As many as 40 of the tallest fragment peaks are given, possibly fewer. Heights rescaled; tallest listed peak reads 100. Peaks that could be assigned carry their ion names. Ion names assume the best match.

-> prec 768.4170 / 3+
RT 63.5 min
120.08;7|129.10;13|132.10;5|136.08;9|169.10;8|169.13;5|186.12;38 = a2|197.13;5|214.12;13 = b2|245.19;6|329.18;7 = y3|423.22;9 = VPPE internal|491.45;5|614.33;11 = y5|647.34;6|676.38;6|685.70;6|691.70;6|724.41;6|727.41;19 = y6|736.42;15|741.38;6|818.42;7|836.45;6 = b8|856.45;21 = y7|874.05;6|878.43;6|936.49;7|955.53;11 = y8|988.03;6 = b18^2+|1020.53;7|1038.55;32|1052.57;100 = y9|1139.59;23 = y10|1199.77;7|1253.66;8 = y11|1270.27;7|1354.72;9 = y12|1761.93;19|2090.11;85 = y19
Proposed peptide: NVPPEVTVLTNSPVELREPNV (secure, 99%)
PTMs: none
Monoisotopic mass: 2302.2169 Da
Explained intensity: 63%
Bonds covered: 11 of 20
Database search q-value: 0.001
Protein match: HLA class II histocompatibility antigen, DR alpha chain (HLA-DRA, P01903)
Protein positions: 109-129
Observed mass: 2302.229 Da

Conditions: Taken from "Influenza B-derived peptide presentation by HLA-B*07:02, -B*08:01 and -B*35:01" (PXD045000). The sample was prepared from Homo sapiens. Sample details: strain: C1R.B*07:02; material: B-lymphoblastoid cells; genotype: transfected with HLA-B*07:02; treatment: uninfected; extract: HLA class I peptides immunopurified with W6/32 antibody; fraction: pool 6. Note that the peptides were measured with no protease digestion. These spectra were measured on Q Exactive.